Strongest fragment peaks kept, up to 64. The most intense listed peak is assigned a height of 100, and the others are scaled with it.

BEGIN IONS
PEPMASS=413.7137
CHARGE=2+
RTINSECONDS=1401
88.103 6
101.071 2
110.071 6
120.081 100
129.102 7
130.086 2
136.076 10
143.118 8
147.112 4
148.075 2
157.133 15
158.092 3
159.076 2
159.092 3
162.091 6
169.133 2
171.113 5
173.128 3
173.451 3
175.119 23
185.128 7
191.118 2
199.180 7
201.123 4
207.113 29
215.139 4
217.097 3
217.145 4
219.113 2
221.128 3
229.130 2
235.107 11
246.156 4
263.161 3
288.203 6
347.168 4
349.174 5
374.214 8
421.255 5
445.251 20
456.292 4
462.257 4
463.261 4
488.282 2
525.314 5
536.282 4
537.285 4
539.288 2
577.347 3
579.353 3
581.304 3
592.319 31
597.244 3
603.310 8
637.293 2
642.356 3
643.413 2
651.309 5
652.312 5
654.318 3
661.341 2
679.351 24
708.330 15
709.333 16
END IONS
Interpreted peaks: Imm-F 120.081, y5 592.319, a2 207.113, y6 679.351, y1 175.119, y4 445.251, b2 235.107, y3 374.214, b6 652.312, y2 246.156, int(FAQ) 347.168, b2-H2O 217.097, y1-NH3 158.092, int(FA-CO) 191.118, y2-NH3 229.130, Imm-Q 101.071, int(FA) 219.113, y6-H2O 661.341
Match: FSFAQAR - 0.99
Modifications: none
Precursor mass error: -0.6 ppm
Backbone bonds with an ion: 6 of 6
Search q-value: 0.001
Cleavage: one end was not made by the enzyme
Order not fixed by the main ion series: none

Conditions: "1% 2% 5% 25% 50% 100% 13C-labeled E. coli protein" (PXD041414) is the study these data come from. Taxonomy: Escherichia coli. Digestion was done with trypsin. MS instrument: Orbitrap Fusion | fragmentation: HCD.